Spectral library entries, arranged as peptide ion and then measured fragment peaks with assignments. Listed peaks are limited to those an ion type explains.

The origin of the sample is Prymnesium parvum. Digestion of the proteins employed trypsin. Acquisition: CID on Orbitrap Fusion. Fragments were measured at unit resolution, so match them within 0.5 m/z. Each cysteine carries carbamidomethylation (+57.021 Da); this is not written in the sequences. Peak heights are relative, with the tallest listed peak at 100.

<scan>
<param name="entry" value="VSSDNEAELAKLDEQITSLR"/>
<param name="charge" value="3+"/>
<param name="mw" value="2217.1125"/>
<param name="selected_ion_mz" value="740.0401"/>
<mz_array>375.2 476.3 503.3 589.4 678.0 686.8 717.4 718.6 758.4 794.0 858.4 915.5 961.5 973.0 1016.5 1060.1</mz_array>
<intensity_array>12.1 23.1 4.8 20.3 10.8 11.4 9.5 5.8 11.5 20.6 8.3 18.3 9.4 24.5 100.0 34.9</intensity_array>
<ion>"y3" "y4" "b5" "y5" "b13-H2O^2+ or y18^3+" "b13^2+" "y6" "y6 isotope" "y13^2+" "y14^2+" "y15^2+" "y16^2+" "y8" "y17^2+" "y18^2+" "y19^2+"</ion>
</scan>
Confidence: 99%